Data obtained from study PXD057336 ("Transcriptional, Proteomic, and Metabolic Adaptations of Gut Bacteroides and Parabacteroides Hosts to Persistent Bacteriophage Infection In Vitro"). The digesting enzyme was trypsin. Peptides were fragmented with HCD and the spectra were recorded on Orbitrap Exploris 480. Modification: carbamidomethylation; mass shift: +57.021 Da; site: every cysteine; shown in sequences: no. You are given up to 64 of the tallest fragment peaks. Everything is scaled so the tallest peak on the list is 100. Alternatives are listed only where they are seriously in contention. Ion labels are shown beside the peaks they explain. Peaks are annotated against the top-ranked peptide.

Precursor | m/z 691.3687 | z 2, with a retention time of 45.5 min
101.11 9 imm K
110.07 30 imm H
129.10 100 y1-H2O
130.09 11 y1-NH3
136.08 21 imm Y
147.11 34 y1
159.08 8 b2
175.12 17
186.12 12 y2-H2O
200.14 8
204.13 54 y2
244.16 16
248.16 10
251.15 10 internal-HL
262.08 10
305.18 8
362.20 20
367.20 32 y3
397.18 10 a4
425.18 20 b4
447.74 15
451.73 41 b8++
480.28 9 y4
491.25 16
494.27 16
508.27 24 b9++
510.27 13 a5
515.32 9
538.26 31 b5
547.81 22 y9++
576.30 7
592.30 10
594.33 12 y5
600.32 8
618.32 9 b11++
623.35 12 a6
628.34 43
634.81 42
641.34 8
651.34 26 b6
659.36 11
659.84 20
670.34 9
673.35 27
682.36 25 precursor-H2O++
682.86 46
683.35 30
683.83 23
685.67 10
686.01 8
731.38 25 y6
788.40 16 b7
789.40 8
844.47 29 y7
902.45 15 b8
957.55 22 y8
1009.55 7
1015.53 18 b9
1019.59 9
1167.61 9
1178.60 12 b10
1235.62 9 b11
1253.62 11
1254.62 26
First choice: TGEHLIHNLYGK (highly likely, 90%)
PTMs: none
Formula: C62H96N18O18
Calculated monoisotopic mass: 1380.7150 Da
Explained intensity: 58%
Backbone bonds with an ion: 10 of 11
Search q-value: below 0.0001
Order taken from the database: T1-G2